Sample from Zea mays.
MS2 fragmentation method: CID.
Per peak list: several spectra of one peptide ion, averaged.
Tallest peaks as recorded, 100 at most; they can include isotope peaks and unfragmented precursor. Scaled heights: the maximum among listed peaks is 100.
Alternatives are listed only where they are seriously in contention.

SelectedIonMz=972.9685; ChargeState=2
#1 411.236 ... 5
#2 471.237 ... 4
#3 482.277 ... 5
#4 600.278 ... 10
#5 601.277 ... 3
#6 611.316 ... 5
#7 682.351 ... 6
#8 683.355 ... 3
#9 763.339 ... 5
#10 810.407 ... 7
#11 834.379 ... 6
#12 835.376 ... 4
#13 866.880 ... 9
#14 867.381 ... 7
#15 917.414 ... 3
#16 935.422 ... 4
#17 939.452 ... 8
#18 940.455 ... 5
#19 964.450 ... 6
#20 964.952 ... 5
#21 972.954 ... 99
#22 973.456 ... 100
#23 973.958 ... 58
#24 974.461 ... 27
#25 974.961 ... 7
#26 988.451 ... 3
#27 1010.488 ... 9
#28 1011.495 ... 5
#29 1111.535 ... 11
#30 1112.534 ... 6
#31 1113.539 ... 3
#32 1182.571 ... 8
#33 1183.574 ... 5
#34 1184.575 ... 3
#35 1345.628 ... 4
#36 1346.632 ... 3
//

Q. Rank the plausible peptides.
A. IVEEEYATAEQAEAHVR (99%)

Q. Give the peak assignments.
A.
y3+	411.236
b4+	471.237
y4+	482.277
b5+	600.278
b5+ isotope	601.277
y5+	611.316
y6+	682.351
y6+ isotope	683.355
b6+	763.339
y7+	810.407
b7+	834.379
b7+ isotope	835.376
y15++	866.880
y15++ isotope	867.381
b8-H2O+	917.414
b8+	935.422
y8+	939.452
y8+ isotope	940.455
p-NH3++	964.450
p-NH3++ isotope	964.952
p++	972.954
p++ isotope	973.456
p++ 2nd isotope	973.958
p++ 3rd isotope	974.461
b9-H2O+	988.451
y9+	1010.488
y9+ isotope	1011.495
y10+	1111.535
y10+ isotope	1112.534
y10+ 2nd isotope	1113.539
y11+	1182.571
y11+ isotope	1183.574
y11+ 2nd isotope	1184.575
y12+	1345.628
y12+ isotope	1346.632

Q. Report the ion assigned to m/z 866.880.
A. m/z 866.880, ion y15++, the last 15 residues (EEEYATAEQAEAHVR), charge 2+.

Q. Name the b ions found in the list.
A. b4, b5, b6, b7 and b8.

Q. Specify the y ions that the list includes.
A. y3, y4, y5, y6, y7, y8, y9, y10, y11, y12 and y15.